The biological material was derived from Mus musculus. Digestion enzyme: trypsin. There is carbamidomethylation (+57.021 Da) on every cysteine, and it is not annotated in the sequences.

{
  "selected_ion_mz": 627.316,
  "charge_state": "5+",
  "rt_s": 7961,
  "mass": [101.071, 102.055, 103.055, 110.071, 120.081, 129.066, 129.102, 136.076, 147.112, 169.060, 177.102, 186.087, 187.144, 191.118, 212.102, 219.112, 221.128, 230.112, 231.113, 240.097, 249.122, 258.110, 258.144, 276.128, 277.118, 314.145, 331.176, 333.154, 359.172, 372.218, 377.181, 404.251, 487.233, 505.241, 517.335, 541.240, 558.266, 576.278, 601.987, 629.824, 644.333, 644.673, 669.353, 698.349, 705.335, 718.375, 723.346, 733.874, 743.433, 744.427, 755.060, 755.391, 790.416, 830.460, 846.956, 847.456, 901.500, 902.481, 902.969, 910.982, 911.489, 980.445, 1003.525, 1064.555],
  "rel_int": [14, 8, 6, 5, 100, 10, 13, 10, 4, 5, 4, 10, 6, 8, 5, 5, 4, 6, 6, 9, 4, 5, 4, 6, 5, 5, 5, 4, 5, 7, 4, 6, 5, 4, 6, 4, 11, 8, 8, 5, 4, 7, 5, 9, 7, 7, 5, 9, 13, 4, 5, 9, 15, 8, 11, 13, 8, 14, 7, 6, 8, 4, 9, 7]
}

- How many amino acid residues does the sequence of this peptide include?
  A total of 28 residues.

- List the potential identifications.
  {"AGTFQAFEQFGQQLLAHGHYASPEIKEK": "99%"}

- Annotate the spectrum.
  101.071,a2
102.055,imm. E
110.071,imm. H
120.081,imm. F
129.066,b2
129.102,y1-H2O
136.076,imm. Y
147.112,y1
186.087,internal-GQ
191.118,internal-AF-CO
212.102,b3-H2O
219.112,internal-AF
221.128,internal-TF-CO
230.112,b3
231.113,internal-TF-H2O
240.097,internal-EQ-H2O
249.122,internal-TF
258.110,internal-EQ
258.144,y2-H2O
277.118,internal-FE
314.145,internal-GQQ
333.154,internal-QFG
359.172,b4-H2O
372.218,y6 2+
377.181,b4
404.251,y3
487.233,b5-H2O
505.241,b5
517.335,y4
558.266,b6-H2O
576.278,b6
629.824,y11 2+
669.353,y18 3+
698.349,y12 2+
705.335,b7-H2O
718.375,y19 3+
723.346,b7
733.874,y13 2+
743.433,y6
790.416,y14 2+
830.460,y7
846.956,y15 2+
847.456,y15 2+ M+1
901.500,y8
902.481,y16-NH3 2+
910.982,y16 2+
911.489,y16 2+ M+1
980.445,b9
1003.525,y18 2+
1064.555,y9

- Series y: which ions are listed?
  y1, y3, y4, y6, y7, y8, y9, y11, y12, y13, y14, y15, y16, y18 and y19.

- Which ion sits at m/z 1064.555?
  m/z 1064.555 = y9; the last 9 residues (YASPEIKEK), charge 1+.